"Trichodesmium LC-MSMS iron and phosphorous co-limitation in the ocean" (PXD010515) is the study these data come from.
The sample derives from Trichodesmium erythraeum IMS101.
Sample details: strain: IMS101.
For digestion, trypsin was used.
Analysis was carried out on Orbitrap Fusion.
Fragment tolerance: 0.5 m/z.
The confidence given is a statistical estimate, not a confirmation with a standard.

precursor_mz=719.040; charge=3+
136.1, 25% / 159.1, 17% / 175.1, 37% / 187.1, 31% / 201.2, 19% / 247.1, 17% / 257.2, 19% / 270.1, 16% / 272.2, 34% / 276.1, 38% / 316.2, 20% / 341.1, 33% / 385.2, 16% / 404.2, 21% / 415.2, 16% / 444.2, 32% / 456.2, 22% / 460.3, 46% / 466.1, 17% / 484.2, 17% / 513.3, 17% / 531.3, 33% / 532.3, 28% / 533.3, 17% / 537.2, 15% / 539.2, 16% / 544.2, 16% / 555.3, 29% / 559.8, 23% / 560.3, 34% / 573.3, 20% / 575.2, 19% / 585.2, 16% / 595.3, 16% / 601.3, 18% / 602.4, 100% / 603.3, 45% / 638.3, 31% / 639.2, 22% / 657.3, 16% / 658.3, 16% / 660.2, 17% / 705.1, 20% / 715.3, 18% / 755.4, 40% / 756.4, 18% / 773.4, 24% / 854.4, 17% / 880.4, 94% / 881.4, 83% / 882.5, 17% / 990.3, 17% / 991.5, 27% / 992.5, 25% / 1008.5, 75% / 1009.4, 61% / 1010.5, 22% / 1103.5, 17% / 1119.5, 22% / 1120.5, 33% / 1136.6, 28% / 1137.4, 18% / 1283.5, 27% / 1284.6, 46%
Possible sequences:
1) VSIDSVTAVFQQYDAASVVR (prob. 99%)
Mods: none | Share of listed intensity explained: 54% | Cleavages seen: 12 of 19 | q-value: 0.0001 | Source protein: Circadian clock oscillator protein KaiC (kaiC, Q10Y24) | Protein positions: 142-161 | Taxon: Trichodesmium erythraeum | Order taken from the database: V1-S2, I3-D4, S5-V6, T7-A8, Y13-D14, S17-V19
Fragment matches:
| m/z | ion |
|---|---|
| 175.1 | y1 |
| 460.3 | y4 |
| 531.3 | y5 |
| 602.4 | y6 |
| 880.4 | y8 |
| 1008.5 | y9 |
| 1136.6 | y10 |
| 1283.5 | y11 |
| 187.1 | b2 |
| 415.2 | b4 |
| 601.3 | b6 |
| 773.4 | b8 |
| 638.3 | b12^2+ |
| 257.2 | y2-NH3 |
| 513.3 | y5-H2O |
| 1119.5 | y10-NH3 |
| 559.8 | y10-H2O^2+ |
| 484.2 | b5-H2O |
| 755.4 | b8-H2O |
| 854.4 | b9-H2O |
| 159.1 | a2 |
| 272.2 | a3 |
| 573.3 | a6 |
| 991.5 | y9-NH3 or b19^2+ |
| 136.1 | imm Y |
| 603.3 | y6 isotope |
| 756.4 | b8-H2O isotope |
| 1009.4 | y9 isotope |
| 1137.4 | y10 isotope |